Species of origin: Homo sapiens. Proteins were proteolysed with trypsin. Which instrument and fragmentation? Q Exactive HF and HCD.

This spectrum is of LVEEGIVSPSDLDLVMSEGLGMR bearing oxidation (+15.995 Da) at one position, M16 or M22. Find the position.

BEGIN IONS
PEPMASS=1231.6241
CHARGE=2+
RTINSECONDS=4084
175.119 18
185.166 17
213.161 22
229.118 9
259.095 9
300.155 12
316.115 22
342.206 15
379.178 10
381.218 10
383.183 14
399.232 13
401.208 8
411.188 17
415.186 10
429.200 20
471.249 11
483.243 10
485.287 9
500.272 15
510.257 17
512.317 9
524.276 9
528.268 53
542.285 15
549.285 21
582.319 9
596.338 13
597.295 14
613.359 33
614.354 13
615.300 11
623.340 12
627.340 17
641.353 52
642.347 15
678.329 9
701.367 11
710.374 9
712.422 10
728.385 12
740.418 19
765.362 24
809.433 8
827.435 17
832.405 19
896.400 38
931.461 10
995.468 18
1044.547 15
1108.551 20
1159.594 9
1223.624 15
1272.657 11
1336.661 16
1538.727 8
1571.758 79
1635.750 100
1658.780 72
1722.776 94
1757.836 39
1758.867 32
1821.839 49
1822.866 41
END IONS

The modification lies on M22, hence LVEEGIVSPSDLDLVMSEGLGM(+15.99)R. Ion(s) y3 at 379.178, y5 at 549.285 and y7 at 765.362: match for M22, no match for M16.

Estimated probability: 99%
Peak identities: 1635.75 = y15; 528.27 = b5; 641.35 = b6; 896.40 = y8; 613.36 = a6; 765.36 = y7; 316.12 = internal-EEG; 213.16 = b2; 549.29 = y5; 1108.55 = y10; 429.20 = internal-EEGI; 740.42 = b7; 832.41 = y8-64; 175.12 = y1; 995.47 = y9; 185.17 = a2; 510.26 = b5-18; 1336.66 = y12; 500.27 = a5; 342.21 = b3; 1044.55 = y10-64; 623.34 = b6-18; 300.16 = internal-EGI; 1272.66 = y12-64; 471.25 = b4; 712.42 = a7; 415.19 = internal-VEEG; 379.18 = y3; 229.12 = internal-VE; 485.29 = y5-64; 678.33 = y6; 259.10 = internal-EE; 809.43 = b8-18; 1538.73 = y14